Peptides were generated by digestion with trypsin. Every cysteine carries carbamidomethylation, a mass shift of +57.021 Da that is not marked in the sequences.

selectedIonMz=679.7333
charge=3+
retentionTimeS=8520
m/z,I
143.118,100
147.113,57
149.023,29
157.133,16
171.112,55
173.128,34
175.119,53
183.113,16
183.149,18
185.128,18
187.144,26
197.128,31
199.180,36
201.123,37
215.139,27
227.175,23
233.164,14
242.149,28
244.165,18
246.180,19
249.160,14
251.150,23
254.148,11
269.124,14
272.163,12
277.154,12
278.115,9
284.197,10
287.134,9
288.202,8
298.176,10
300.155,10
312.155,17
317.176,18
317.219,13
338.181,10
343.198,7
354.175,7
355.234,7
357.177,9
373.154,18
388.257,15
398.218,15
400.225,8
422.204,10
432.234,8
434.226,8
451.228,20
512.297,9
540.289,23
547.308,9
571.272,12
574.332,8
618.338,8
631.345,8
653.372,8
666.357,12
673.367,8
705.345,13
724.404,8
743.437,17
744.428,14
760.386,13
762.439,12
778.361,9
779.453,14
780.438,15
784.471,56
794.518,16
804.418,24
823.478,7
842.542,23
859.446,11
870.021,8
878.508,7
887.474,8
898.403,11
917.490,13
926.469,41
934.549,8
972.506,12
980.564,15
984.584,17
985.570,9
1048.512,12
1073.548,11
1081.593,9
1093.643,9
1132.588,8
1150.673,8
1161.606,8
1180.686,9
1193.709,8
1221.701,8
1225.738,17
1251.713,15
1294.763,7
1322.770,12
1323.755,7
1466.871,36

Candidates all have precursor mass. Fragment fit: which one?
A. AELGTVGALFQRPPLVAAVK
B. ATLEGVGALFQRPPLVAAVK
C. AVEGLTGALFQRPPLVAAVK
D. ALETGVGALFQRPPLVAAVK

C

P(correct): 99%
Peak identities: 143.118 a2; 147.113 y1; 171.112 b2; 242.149 int GAL; 244.165 y5++; 246.180 y2; 272.163 a3; 284.197 int LVA; 300.155 b3; 317.219 y3; 343.198 int LTGA; 355.234 int LVAA; 357.177 b4; 388.257 y4; 432.234 int FQR; 784.471 y15++; 794.518 y8; 1225.738 y11; 1466.871 y14